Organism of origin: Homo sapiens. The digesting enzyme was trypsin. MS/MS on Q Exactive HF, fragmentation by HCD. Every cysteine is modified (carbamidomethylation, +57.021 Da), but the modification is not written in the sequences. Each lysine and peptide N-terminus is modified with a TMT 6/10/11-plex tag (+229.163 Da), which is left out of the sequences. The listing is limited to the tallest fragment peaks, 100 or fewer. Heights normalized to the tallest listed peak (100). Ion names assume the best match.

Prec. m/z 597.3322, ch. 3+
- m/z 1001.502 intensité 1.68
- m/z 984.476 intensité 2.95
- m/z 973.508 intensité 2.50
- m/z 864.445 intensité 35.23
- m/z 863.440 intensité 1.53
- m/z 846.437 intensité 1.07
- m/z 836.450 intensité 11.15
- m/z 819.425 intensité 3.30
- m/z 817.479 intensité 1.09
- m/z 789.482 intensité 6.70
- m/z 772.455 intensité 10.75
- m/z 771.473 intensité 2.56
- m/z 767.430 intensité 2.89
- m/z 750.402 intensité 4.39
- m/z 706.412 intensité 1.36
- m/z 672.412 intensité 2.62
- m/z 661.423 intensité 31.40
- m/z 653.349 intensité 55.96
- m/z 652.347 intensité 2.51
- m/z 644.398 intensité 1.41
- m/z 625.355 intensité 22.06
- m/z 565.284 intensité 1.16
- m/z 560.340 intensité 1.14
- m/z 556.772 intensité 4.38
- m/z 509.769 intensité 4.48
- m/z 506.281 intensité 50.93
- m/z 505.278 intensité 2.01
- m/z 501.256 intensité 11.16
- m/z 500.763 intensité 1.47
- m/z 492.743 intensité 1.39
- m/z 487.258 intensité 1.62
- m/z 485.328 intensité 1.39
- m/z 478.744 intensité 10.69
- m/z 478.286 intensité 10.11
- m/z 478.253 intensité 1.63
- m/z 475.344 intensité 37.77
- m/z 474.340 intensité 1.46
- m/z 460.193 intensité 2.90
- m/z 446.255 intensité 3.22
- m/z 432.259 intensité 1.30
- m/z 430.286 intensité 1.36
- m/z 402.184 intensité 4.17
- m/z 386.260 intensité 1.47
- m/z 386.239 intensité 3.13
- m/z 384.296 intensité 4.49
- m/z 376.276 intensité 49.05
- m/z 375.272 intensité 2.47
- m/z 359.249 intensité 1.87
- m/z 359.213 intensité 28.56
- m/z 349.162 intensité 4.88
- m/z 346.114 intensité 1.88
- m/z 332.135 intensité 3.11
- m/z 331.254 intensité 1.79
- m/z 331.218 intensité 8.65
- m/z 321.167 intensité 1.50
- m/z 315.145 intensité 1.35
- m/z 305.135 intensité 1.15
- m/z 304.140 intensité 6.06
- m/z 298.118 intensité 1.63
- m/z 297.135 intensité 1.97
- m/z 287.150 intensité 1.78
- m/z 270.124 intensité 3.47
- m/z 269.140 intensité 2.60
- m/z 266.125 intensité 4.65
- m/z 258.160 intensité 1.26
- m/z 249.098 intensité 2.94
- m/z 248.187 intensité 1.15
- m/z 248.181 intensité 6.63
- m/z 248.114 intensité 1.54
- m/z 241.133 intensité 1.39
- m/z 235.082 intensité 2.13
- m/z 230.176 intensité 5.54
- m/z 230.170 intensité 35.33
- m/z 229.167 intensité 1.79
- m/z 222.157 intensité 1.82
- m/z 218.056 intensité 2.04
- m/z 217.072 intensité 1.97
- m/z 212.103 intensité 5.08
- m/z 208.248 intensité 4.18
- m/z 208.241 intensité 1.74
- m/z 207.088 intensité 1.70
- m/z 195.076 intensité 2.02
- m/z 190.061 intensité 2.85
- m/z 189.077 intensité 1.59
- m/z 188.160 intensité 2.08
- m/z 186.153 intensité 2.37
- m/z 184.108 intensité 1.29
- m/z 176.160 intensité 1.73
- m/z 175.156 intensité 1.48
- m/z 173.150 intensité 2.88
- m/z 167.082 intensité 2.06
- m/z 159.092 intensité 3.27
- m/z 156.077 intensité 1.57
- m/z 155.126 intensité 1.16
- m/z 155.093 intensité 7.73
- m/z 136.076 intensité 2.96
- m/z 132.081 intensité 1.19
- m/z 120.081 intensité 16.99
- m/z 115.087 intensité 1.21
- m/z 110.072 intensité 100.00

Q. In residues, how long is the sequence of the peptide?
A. 10 amino acid residues.

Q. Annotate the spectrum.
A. 376.276 y1, 475.344 y2, 661.423 y3, 331.218 y3²⁺, 789.482 y4, 359.213 b1, 506.281 b2, 653.349 b3, 750.402 b4, 864.445 b5, 1001.502 b6, 501.256 b6²⁺, 565.284 b7²⁺, 359.249 y1-NH3, 644.398 y3-NH3, 771.473 y4-H2O, 772.455 y4-NH3, 846.437 b5-H2O, 984.476 b6-NH3, 492.743 b6-NH3²⁺, 556.772 b7-NH3²⁺, 478.286 a2, 625.355 a3, 836.450 a5, 973.508 a6, 184.108 int. PN-CO, 212.103 int. PN, 266.125 int. HQ, 287.150 int. QW-CO, 315.145 int. QW, 349.162 int. PNH, 110.072 immonium H, 120.081 immonium F, 159.092 immonium W, 230.170 cleaved tag

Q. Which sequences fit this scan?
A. EFFPNHQWVK 99%

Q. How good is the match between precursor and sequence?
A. Calculated m/z: 597.3312; error: +1.7 ppm.

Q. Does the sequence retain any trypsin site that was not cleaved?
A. Zero.

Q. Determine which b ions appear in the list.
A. b1, b2, b3, b4, b5, b6 and b7.

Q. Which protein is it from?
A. Tyrosine-protein phosphatase non-receptor type 1 (PTPN1, P18031), residues 326 to 335.